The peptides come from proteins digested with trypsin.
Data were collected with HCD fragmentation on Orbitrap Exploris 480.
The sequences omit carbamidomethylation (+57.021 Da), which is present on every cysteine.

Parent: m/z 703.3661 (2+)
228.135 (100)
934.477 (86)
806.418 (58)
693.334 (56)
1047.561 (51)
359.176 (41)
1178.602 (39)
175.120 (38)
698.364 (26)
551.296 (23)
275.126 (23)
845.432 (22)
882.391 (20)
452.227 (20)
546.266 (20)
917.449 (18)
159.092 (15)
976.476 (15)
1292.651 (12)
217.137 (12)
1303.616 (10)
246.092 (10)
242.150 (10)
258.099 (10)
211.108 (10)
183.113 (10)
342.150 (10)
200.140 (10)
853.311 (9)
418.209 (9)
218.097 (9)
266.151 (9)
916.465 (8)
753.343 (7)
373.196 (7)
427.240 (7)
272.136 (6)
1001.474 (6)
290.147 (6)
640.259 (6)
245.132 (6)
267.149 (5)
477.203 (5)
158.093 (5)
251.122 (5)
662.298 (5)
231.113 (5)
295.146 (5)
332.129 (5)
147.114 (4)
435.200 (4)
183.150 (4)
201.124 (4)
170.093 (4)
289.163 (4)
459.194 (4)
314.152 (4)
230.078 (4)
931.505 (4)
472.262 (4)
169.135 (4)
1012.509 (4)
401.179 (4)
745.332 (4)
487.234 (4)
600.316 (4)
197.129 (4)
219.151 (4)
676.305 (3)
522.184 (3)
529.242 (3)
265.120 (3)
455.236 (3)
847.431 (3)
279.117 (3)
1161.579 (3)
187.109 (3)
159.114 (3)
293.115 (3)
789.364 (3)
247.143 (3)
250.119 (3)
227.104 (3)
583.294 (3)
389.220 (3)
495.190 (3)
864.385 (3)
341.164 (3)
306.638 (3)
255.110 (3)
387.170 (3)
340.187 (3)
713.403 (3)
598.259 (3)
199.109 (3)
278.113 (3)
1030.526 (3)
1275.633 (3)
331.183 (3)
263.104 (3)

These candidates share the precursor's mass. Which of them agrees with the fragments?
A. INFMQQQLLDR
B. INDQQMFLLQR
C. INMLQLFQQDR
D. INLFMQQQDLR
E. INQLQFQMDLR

Option C, INMLQLFQQDR. Number of matched b and y ions: 5 for A, 4 for B, 15 for C, 4 for D and 4 for E.

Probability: 99%
Assigned peaks: 158.09 [y1-NH3] | 175.12 [y1] | 200.14 [a2] | 211.11 [b2-NH3] | 217.14 [internal ML-CO] | 218.10 [internal NM-CO] | 228.14 [b2] | 242.15 [internal LQ] | 245.13 [internal ML] | 246.09 [internal NM] | 272.14 [y2-H2O] | 290.15 [y2] | 331.18 [a3] | 341.16 [b3-H2O] | 342.15 [b3-NH3] | 359.18 [b3] | 389.22 [internal QLF] | 401.18 [y3-NH3] | 418.21 [y3] | 455.24 [b4-NH3] | 472.26 [b4] | 487.23 [internal NMLQ] | 529.24 [y4-NH3] | 546.27 [y4] | 583.29 [b5-NH3] | 600.32 [b5] | 676.31 [y5-NH3] | 693.33 [y5] | 713.40 [b6] | 806.42 [y6] | 916.47 [y7-H2O] | 917.45 [y7-NH3] | 934.48 [y7] | 1030.53 [y8-NH3] | 1047.56 [y8] | 1161.58 [y9-NH3] | 1178.60 [y9] | 1292.65 [y10]